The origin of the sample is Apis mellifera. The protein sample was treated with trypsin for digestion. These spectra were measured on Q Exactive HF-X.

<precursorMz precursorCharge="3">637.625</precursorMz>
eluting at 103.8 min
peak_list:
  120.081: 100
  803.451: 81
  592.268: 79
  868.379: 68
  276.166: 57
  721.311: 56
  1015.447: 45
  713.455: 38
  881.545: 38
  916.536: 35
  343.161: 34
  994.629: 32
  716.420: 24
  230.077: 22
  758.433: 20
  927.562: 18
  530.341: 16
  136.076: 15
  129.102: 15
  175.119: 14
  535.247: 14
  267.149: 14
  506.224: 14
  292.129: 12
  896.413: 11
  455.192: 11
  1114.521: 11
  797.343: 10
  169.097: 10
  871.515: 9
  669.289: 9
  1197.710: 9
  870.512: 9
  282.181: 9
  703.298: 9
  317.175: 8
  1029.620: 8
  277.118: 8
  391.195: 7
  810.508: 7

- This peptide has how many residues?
  16 amino acid residues.

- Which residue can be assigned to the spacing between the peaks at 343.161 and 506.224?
  The gap comes to 163.063. The residue that fits is tyrosine (Y), residue mass 163.063.

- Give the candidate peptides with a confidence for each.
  {"NDIYYQVFFEGGSDTR": 0.99}

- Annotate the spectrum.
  {"175.119": "y1 +R", "276.166": "y2 +T", "391.195": "y3 +D", "535.247": "y5 +GS", "592.268": "y6 +G", "721.311": "y7 +E", "868.379": "y8 +F", "1015.447": "y9 +F", "1114.521": "y10 +V", "230.077": "b2 +ND", "343.161": "b3 +I", "506.224": "b4 +Y", "669.289": "b5 +Y", "797.343": "b6 +Q", "896.413": "b7 +V", "703.298": "y7-H2O", "277.118": "internal FE", "292.129": "internal YQ", "455.192": "internal YYQ", "120.081": "imm F", "136.076": "imm Y"}

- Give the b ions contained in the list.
  b2, b3, b4, b5, b6 and b7.

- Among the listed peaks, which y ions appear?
  y1, y2, y3, y5, y6, y7, y8, y9 and y10.